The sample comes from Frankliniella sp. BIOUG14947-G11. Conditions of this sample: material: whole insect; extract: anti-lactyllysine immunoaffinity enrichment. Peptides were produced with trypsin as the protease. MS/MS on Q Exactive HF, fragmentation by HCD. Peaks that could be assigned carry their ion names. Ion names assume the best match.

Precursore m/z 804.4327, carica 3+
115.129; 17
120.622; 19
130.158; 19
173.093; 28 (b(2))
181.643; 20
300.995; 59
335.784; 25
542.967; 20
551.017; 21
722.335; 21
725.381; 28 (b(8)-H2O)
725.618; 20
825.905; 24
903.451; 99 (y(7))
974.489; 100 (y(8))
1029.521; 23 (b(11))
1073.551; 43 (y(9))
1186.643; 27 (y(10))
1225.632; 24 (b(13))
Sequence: TAIEASGLGQTPVLVAGNK(+72.02)EQQK (40%)
Observed mass: 2410.276 Da